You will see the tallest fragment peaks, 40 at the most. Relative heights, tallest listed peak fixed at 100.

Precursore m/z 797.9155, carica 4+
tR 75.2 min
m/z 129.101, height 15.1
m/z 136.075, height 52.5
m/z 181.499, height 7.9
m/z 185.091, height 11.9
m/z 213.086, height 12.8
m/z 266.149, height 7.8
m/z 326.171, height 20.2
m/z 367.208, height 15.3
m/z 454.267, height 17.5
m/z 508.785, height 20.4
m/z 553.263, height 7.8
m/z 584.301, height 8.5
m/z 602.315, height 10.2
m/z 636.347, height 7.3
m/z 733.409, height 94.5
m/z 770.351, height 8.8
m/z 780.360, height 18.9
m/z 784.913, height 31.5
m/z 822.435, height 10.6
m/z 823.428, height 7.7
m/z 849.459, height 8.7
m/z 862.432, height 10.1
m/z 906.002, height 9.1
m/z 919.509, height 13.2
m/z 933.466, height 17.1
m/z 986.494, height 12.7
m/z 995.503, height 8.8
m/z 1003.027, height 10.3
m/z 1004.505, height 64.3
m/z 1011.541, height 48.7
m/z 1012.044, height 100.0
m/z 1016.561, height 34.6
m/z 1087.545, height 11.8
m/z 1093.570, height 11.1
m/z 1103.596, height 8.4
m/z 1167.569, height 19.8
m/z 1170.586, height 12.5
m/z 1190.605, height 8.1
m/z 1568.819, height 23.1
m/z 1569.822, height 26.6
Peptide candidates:
1. GKESLSPYAAYPDLKPPSSPSPSVPTTSLSK (90%)
Monoisotopic mass: 3187.6289 Da
Mass error: +1.3 ppm
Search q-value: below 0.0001
Stretches of unproven order: G1-S6, P7-Y8, P12-K15, P16-P20, S23-V24, P25-K31
Peak annotations: 129.101 = y1-H2O; 136.075 = immonium Y; 185.091 = int SP; 213.086 = int PD; 326.171 = int PDL; 367.208 = y7++; 454.267 = int PDLK; 508.785 = y10++; 553.263 = int PPSSPS; 584.301 = b6-H2O; 602.315 = b6; 733.409 = y7; 784.913 = y16++; 862.432 = b8; 919.509 = y9; 933.466 = b9; 986.494 = b10-H2O; 1003.027 = y20-NH3++; 1004.505 = b10; 1011.541 = y20++; 1012.044 = y20++ 13C; 1016.561 = y10; 1103.596 = y11; 1167.569 = b11; 1568.819 = y16; 1569.822 = y16 13C

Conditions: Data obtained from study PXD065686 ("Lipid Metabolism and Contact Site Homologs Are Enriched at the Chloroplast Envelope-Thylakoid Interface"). The sample was sourced from Lathyrus oleraceus. Experimental condition: material: chloroplast membrane fraction; extract: sucrose gradient membrane fraction, in-gel tryptic digest. Enzyme used for proteolysis: trypsin. The measurements were made on Orbitrap Eclipse.